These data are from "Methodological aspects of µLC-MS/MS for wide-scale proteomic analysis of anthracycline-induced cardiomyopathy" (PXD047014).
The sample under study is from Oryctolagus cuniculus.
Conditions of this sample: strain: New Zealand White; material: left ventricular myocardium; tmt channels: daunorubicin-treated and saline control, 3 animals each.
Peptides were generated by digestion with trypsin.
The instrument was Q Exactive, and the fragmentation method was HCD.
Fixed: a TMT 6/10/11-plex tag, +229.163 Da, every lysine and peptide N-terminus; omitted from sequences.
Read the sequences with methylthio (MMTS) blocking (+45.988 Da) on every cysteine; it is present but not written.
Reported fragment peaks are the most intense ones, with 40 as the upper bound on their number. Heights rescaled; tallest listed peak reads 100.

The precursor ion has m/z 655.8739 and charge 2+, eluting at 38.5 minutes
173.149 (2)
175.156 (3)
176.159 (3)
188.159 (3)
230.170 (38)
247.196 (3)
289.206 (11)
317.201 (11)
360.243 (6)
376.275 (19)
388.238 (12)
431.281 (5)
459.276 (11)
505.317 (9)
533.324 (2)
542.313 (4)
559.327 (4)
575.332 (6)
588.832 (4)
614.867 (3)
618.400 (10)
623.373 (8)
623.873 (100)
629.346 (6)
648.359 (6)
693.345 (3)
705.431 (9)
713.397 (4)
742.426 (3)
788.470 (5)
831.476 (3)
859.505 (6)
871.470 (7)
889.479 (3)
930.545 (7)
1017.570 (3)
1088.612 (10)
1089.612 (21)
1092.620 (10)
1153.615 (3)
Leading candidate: SAAM(ox)SLEK
Chance of being right: 99%
Mods: oxidation on M4 | Calculated mass: 1309.7317 Da | Precursor error: +1.2 ppm | Intensity explained: 73% | Cleavages seen: 7 of 7 | Order taken from the database: none
Matched peaks: 230.17 cleaved tag, 289.21 a1, 317.20 b1, 360.24 a2, 376.28 y1, 388.24 b2, 431.28 a3, 459.28 b3, 505.32 y2, 542.31 b4-CH4SO, 618.40 y3, 623.87 precursor-CH4SO 2+, 629.35 b5-CH4SO, 693.35 b5, 705.43 y4, 742.43 b6-CH4SO, 788.47 y5-CH4SO, 859.51 y6-CH4SO, 871.47 b7-CH4SO, 930.55 y7-CH4SO